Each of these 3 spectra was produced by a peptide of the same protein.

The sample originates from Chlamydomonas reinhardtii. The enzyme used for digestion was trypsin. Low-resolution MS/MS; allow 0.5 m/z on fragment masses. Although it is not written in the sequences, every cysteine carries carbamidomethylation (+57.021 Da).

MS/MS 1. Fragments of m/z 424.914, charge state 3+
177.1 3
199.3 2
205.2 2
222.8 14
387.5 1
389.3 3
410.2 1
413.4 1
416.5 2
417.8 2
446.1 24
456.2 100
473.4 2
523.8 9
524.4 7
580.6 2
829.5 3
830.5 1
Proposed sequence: LLTKEEDLRR - 0.99
Annotated peaks:
177.1 3 ?
199.3 2 ?
205.2 2 ?
222.8 14 y3^2+
387.5 1 ?
389.3 3 ?
410.2 1 ?
413.4 1 ?
416.5 2 ?
417.8 2 ?
446.1 24 ?
456.2 100 b4
473.4 2 ?
523.8 9 y8^2+
524.4 7 ?
580.6 2 y9^2+
829.5 3 b7
830.5 1 b7 M+1

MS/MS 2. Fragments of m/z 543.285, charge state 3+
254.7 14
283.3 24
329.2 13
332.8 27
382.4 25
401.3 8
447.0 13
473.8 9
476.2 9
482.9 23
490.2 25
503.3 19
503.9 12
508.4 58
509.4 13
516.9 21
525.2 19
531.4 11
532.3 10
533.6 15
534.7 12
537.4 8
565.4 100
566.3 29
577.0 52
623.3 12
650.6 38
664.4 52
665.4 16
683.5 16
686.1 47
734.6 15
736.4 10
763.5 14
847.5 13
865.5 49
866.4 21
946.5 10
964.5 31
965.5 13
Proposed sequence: CPAFFLEVVGPHVR - 0.99
Annotated peaks:
254.7 14 y4^2+
283.3 24 y5^2+
329.2 13 b3
332.8 27 y6^2+
382.4 25 y7^2+
401.3 8 ?
447.0 13 y8^2+
473.8 9 b8-H2O^2+
476.2 9 b4
482.9 23 b8^2+
490.2 25 ?
503.3 19 y9^2+
503.9 12 ?
508.4 58 y4
509.4 13 y4 M+1
516.9 21 ?
525.2 19 ?
531.4 11 ?
532.3 10 ?
533.6 15 ?
534.7 12 ?
537.4 8 parent-H2O^3+
565.4 100 y5
566.3 29 y5 M+1
577.0 52 y10^2+
623.3 12 b5
650.6 38 y11^2+
664.4 52 y6
665.4 16 y6 M+1
683.5 16 ?
686.1 47 y12^2+
734.6 15 y13^2+
736.4 10 b6
763.5 14 y7
847.5 13 ?
865.5 49 b7
866.4 21 b7 M+1
946.5 10 b8-H2O
964.5 31 b8
965.5 13 b8 M+1

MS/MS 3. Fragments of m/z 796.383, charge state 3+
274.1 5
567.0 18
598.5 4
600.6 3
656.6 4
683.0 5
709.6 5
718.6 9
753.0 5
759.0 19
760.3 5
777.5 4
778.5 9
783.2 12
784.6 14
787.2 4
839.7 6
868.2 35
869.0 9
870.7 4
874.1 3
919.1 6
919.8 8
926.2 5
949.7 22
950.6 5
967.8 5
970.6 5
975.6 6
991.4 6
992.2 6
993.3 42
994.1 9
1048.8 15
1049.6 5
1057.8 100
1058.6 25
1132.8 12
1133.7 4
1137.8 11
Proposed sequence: LCESYGLEAHQEWADLGLAPK - 0.99
Annotated peaks:
274.1 5 b2
567.0 18 ?
598.5 4 y6
600.6 3 ?
656.6 4 ?
683.0 5 y12^2+
709.6 5 ?
718.6 9 y13^2+
753.0 5 ?
759.0 19 y20^3+
760.3 5 ?
777.5 4 ?
778.5 9 ?
783.2 12 y14^2+
784.6 14 y8
787.2 4 ?
839.7 6 y15^2+
868.2 35 y16^2+
869.0 9 ?
870.7 4 ?
874.1 3 ?
919.1 6 ?
919.8 8 ?
926.2 5 ?
949.7 22 y17^2+
950.6 5 ?
967.8 5 ?
970.6 5 y9
975.6 6 ?
991.4 6 ?
992.2 6 ?
993.3 42 y18^2+
994.1 9 ?
1048.8 15 y19-H2O^2+
1049.6 5 ?
1057.8 100 y19^2+
1058.6 25 ?
1132.8 12 ?
1133.7 4 ?
1137.8 11 y20^2+

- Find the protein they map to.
  Protein kinase domain-containing protein (CHLRE_04g231418v5, A8JIB5).

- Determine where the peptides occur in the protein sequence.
  LLTKEEDLRR (69-78), CPAFFLEVVGPHVR (309-322), LCESYGLEAHQEWADLGLAPK (473-493).

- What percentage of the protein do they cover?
  The peptides include 45 of the 700 residues of the protein (6%).